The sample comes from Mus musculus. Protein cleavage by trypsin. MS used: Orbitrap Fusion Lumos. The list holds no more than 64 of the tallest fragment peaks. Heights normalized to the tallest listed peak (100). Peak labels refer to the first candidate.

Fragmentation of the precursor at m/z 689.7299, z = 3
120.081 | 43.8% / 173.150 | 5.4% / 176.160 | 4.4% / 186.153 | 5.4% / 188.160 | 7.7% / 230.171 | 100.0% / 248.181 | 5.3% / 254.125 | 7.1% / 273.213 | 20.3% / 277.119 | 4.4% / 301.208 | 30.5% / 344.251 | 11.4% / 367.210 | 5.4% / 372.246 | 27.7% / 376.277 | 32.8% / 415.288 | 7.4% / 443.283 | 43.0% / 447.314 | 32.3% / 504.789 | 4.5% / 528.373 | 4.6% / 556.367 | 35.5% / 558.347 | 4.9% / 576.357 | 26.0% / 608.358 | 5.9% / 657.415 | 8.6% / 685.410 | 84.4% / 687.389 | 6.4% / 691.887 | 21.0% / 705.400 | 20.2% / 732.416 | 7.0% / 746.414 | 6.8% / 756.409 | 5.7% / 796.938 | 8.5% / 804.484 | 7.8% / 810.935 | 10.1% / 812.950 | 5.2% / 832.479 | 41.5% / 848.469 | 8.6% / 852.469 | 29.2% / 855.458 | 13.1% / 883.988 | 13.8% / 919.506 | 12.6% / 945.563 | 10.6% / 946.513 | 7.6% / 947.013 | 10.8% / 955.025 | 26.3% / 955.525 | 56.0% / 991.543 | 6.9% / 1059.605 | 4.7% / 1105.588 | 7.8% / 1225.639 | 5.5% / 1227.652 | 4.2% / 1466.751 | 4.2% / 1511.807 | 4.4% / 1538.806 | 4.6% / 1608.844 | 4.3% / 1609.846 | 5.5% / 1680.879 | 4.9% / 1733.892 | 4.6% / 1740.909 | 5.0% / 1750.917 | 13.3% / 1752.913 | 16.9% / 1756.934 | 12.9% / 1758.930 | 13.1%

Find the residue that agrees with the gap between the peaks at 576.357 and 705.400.
The observed gap, 129.043, agrees with the residue mass of glutamate (E), 129.043.

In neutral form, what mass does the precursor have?
2066.168 Da, obtained as 3 × (m/z − 1.00728).

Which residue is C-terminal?
K, that is, lysine.

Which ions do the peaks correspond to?
376.277 = y1, 447.314 = y2, 576.357 = y3, 705.400 = y4, 852.469 = y5, 504.789 = y6^2+, 691.887 = y9^2+, 1511.807 = y10, 756.409 = y10^2+, 812.950 = y11^2+, 848.469 = y12^2+, 883.988 = y13^2+, 301.208 = b1, 372.246 = b2, 443.283 = b3, 556.367 = b4, 685.410 = b5, 832.479 = b6, 945.563 = b7, 1059.605 = b8, 608.358 = b9^2+, 746.414 = b11^2+, 810.935 = b12^2+, 558.347 = y3-H2O, 687.389 = y4-H2O, 991.543 = y6-NH3, 1105.588 = y7-NH3, 273.213 = a1, 344.251 = a2, 415.288 = a3, 528.373 = a4, 657.415 = a5, 804.484 = a6, 277.119 = int(EF), 120.081 = imm F, 230.171 = cleaved tag

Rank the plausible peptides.
(+229.16)-AAALEFLNRFEEAK(+229.16)
Confidence in the match: 0.99

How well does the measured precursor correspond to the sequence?
+5.4 ppm, based on a calculated m/z of 689.7261.

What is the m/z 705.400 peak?
You are looking at y4 at m/z 705.400, which corresponds to the last 4 residues (EEAK), charge 1+.

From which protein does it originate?
Stress-induced-phosphoprotein 1 (Stip1, Q60864), residues 79 to 92.

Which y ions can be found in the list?
y1, y2, y3, y4, y5, y6, y9, y10, y11, y12 and y13.